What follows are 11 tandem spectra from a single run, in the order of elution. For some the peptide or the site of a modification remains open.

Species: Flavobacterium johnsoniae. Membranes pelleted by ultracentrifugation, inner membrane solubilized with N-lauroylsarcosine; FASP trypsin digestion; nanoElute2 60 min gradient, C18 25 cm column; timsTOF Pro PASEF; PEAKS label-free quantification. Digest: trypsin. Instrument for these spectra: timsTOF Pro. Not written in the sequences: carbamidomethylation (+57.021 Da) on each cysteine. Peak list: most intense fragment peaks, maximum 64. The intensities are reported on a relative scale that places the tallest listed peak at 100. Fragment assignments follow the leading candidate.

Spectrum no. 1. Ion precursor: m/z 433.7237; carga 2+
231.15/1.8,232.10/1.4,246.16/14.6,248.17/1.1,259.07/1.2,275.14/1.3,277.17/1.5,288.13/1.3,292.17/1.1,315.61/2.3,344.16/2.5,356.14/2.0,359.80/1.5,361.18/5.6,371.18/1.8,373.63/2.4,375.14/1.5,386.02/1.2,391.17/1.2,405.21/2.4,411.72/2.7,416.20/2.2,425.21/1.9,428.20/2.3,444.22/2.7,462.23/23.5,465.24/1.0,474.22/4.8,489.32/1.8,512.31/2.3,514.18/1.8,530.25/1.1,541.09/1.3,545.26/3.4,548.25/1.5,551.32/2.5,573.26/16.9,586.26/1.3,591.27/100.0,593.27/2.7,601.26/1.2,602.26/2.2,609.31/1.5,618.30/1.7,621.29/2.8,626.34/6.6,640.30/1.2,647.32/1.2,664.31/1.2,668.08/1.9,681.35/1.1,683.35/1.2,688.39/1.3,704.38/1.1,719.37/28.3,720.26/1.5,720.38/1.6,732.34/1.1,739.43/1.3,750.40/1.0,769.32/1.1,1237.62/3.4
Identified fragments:
y2 246.16
y3 361.18
y4 462.23
y5 591.27
y6 719.37
b3 405.21
b5 621.29
y3-NH3 344.16
y4-H2O 444.22
y5-H2O 573.26
parent-NH3 2+ 425.21
What it could be:
1. FKETDAR (90%)
Mods: none

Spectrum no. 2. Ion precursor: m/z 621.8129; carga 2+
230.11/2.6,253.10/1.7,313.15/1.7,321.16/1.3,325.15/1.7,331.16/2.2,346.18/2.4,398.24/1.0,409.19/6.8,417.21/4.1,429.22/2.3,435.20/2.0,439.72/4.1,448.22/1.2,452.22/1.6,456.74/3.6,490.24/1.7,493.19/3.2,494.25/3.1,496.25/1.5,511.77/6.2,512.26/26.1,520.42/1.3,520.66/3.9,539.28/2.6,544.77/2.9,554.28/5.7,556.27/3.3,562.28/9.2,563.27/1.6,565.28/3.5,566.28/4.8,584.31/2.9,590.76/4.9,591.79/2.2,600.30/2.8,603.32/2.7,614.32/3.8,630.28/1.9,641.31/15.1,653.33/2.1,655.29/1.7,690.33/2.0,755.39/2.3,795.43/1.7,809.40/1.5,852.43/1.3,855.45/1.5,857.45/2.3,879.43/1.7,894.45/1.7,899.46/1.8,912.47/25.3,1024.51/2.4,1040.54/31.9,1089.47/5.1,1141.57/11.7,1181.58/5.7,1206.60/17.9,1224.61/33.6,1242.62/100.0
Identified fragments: -
What it could be: unknown

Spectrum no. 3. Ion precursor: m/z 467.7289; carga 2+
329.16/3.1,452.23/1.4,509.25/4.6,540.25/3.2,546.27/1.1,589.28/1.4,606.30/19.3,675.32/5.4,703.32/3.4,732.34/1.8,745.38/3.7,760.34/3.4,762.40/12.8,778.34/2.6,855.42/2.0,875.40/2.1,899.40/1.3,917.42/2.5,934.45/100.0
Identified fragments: -
What it could be: no confident match

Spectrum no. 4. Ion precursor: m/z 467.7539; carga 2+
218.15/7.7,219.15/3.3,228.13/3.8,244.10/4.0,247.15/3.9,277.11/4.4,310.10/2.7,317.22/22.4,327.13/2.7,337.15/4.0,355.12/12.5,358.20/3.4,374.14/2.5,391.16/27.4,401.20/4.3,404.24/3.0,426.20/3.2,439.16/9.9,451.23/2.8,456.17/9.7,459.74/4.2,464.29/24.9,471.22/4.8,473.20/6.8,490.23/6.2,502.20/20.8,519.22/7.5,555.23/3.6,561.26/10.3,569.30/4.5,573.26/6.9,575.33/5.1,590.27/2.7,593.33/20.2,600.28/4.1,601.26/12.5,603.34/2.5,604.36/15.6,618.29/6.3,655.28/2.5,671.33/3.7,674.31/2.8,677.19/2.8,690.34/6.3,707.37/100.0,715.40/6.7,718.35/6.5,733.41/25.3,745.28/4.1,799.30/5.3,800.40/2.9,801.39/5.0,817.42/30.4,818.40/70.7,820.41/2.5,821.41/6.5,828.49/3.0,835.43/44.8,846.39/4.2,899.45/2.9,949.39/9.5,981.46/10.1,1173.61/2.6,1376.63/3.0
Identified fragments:
y4 464.29
y5 593.33
y6 707.37
y7 821.41
b2 228.13
b4 471.22
y5-H2O 575.33
y6-NH3 690.34
What it could be:
1. INNEGFLK (70%)

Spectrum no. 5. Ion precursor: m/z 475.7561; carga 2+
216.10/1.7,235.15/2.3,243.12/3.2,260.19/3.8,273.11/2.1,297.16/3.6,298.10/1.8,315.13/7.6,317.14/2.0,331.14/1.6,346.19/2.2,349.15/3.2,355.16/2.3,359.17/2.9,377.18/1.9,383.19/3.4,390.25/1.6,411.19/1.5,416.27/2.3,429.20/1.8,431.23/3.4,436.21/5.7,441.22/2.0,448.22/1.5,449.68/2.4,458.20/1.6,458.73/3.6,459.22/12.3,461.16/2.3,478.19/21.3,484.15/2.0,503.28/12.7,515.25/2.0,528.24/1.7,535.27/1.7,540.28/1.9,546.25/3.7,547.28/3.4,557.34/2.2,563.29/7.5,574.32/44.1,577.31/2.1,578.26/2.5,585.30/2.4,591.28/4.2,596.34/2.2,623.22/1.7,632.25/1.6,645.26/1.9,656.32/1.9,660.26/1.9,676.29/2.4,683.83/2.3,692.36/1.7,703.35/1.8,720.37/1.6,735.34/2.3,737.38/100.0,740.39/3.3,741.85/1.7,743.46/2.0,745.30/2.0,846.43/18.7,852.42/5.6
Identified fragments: -
What it could be: no peptide assigned

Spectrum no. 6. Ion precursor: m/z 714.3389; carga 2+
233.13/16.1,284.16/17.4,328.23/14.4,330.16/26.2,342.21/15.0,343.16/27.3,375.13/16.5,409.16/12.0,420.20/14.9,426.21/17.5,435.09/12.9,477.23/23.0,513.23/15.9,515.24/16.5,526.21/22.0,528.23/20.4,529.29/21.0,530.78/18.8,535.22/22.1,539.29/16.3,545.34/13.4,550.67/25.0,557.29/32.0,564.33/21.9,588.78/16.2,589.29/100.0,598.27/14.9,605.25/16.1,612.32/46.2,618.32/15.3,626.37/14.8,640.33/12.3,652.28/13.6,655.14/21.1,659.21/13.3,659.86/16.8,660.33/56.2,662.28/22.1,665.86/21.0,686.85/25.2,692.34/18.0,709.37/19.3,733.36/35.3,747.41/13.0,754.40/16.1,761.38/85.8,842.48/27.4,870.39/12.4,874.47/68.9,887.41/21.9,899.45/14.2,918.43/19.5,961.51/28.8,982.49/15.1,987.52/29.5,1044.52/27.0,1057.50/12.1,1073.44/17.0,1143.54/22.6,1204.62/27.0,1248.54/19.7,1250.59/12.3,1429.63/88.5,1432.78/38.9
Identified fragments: -
What it could be: no confident match

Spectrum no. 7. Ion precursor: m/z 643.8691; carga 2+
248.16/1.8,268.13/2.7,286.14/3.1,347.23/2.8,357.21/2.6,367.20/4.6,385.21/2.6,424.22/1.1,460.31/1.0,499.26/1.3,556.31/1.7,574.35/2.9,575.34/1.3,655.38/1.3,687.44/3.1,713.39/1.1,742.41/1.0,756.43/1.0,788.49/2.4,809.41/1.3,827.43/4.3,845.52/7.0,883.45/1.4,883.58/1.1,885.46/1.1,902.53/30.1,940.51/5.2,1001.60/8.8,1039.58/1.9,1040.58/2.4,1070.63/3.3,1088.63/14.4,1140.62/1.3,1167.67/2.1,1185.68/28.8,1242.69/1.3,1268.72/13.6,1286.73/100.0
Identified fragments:
y4 460.31
y7 788.49
y8 902.53
b4 385.21
b5 499.26
b8 827.43
b11 1140.62
b4-H2O 367.20
b8-H2O 809.41
a4 357.21
parent 1286.73
What it could be:
1. VGLDNAKESILK (75%)

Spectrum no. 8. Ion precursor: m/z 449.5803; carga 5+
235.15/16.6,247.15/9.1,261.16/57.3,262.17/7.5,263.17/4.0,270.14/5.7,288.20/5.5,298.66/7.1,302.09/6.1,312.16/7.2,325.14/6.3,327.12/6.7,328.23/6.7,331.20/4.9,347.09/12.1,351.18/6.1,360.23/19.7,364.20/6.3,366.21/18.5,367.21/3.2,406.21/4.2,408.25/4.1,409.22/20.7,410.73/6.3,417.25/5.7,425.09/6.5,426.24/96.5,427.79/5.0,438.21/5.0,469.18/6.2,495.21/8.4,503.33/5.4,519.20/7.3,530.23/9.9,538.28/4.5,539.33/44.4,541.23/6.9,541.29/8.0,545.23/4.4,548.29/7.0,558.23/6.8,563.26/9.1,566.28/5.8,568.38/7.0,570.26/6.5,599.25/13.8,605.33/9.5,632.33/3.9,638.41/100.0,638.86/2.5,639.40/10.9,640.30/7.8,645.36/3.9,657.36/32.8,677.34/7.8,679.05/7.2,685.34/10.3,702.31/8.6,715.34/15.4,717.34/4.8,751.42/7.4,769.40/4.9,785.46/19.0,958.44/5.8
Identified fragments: -
What it could be: unidentified

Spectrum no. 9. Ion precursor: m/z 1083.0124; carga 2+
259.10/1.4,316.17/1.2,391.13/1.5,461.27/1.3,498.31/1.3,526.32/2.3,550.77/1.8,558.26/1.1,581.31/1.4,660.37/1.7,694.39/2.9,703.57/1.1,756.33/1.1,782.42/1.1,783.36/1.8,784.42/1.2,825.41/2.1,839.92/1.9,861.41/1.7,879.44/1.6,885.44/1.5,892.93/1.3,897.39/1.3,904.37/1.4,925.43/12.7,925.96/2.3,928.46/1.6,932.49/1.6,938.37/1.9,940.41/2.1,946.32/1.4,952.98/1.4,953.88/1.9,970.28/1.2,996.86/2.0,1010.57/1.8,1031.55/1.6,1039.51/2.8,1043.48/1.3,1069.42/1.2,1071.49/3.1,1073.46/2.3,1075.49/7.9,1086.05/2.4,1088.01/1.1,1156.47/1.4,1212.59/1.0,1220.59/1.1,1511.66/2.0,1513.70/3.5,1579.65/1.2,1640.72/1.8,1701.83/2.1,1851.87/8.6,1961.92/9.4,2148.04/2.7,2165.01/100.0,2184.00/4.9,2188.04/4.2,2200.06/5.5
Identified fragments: -
What it could be: not identified

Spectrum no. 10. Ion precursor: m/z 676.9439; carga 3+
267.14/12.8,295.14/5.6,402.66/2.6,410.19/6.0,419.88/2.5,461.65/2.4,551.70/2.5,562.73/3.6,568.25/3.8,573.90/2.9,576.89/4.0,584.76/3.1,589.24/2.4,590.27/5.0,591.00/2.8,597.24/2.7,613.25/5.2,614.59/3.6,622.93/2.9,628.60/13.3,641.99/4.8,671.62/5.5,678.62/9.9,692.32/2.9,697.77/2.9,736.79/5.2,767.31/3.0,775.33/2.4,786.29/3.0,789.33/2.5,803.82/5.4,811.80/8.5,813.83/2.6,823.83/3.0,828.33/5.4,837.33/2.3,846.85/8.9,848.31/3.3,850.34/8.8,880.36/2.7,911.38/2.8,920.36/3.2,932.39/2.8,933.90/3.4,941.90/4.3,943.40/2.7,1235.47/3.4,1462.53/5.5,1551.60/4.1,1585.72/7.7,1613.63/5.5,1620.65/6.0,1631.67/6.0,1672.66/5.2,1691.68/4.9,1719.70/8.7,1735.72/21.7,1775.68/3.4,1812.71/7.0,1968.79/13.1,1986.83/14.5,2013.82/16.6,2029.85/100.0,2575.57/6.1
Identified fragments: -
What it could be: unassigned

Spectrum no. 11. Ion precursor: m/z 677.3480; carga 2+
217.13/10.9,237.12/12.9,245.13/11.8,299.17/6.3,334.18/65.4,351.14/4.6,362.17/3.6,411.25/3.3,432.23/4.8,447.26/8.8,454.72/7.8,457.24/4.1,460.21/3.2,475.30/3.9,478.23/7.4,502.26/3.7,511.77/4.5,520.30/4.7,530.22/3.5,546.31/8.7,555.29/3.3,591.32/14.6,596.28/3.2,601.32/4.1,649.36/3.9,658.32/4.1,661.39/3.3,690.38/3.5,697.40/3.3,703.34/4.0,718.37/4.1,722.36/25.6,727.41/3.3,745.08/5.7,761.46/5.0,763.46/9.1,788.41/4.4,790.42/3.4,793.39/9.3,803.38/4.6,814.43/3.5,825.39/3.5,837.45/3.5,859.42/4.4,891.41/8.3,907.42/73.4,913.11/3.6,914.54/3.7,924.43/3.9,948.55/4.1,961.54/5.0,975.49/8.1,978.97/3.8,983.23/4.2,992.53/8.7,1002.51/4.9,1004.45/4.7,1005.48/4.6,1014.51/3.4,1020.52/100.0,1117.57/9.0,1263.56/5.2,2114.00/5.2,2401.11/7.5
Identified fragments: -
What it could be: not identified